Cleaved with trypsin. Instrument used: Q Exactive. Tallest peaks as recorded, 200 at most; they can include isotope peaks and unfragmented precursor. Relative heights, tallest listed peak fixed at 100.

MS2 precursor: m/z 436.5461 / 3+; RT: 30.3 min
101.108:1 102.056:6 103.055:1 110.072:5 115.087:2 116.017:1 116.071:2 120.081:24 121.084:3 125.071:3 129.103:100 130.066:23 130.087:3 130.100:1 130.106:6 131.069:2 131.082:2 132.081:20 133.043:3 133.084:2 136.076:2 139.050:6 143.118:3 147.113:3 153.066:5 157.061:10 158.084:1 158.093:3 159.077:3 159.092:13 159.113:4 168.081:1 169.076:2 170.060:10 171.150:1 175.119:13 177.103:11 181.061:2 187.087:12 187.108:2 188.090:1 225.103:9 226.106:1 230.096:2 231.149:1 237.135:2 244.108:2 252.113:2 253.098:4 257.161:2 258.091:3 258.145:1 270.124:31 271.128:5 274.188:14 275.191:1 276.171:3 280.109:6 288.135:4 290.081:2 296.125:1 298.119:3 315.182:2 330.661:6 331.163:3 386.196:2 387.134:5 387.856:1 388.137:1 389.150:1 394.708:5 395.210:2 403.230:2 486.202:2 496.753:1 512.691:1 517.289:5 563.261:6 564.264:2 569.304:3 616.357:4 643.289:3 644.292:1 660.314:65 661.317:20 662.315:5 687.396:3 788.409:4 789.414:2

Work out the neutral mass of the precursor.
Multiplying (m/z − 1.00728) by 3 gives a neutral mass of 1306.616 Da.

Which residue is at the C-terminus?
R, that is, arginine.

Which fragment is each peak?
175.119 (y1), 274.188 (y2), 403.230 (y3), 563.261 (y4), 660.314 (y5), 330.661 (y5++), 788.409 (y6), 394.708 (y6++), 496.753 (y8++), 158.093 (y1-NH3), 257.161 (y2-NH3), 643.289 (y5-NH3), 386.196 (y6-NH3++), 298.119 (b2-H2O), 102.056 (a1), 288.135 (a2), 387.134 (int PC(cam)E), 389.150 (int C(cam)EV), 486.202 (int PC(cam)EV), 101.108 (imm K), 120.081 (imm F), 133.043 (imm C(cam)), 159.092 (imm W), 121.084 (imm F isotope), 275.191 (y2 isotope), 331.163 (y5++ isotope), 388.137 (int PC(cam)E isotope), 395.210 (y6++ isotope), 564.264 (y4 isotope), 644.292 (y5-NH3 isotope), 661.317 (y5 isotope), 662.315 (y5 2nd isotope), 789.414 (y6 isotope)

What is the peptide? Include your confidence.
EWGFKPC(cam)EVR
Estimated probability: 0.99
Next best: none found